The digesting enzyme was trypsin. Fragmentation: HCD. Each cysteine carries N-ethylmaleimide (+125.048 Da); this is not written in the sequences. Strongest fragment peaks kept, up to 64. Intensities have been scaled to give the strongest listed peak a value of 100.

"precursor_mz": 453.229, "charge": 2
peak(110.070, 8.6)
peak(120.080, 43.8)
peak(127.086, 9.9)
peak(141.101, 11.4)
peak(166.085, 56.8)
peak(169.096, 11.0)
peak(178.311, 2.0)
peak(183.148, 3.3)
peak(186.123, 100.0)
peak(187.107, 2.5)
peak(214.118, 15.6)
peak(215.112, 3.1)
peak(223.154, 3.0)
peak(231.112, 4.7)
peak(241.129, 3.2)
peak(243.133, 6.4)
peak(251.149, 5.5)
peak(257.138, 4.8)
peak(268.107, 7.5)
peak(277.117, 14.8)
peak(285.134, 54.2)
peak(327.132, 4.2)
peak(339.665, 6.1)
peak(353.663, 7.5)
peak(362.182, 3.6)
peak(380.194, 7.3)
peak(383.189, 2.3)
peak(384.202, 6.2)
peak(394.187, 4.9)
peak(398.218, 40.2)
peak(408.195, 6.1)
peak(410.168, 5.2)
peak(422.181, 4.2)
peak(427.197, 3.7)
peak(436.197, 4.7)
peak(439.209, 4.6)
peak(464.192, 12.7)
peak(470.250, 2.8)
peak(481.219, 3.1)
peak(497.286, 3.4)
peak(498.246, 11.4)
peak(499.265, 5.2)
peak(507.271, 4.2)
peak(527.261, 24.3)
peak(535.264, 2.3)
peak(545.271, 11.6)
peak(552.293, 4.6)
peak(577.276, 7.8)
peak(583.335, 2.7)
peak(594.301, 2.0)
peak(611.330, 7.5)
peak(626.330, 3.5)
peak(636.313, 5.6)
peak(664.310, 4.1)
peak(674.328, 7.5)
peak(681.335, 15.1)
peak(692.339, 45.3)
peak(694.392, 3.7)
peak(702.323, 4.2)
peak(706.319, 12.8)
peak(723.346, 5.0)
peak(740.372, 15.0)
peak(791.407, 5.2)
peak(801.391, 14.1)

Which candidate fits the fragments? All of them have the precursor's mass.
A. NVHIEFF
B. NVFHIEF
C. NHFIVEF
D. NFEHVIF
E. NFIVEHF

Option B, NVFHIEF. The number of matched b and y ions is 5 for A, 8 for B, 5 for C, 3 for D and 3 for E.

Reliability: 99%
Peak identities: imm(H) at 110.070 | imm(F) at 120.080 | y(1) at 166.085 | a(2) at 186.123 | b(2) at 214.118 | int HI-CO at 223.154 | int IE at 243.133 | int HI at 251.149 | int FH-CO at 257.138 | y(2)-H2O at 277.117 | int FH at 285.134 | int HIE-H2O at 362.182 | int HIE at 380.194 | int VFH at 384.202 | int FHI at 398.218 | a(4) at 470.250 | b(4)-NH3 at 481.219 | int VFHI at 497.286 | b(4) at 498.246 | y(4)-H2O at 527.261 | y(4) at 545.271 | a(5) at 583.335 | b(5)-NH3 at 594.301 | b(5) at 611.330 | y(5)-H2O at 674.328 | y(5) at 692.339 | b(6)-NH3 at 723.346 | b(6) at 740.372 | y(6) at 791.407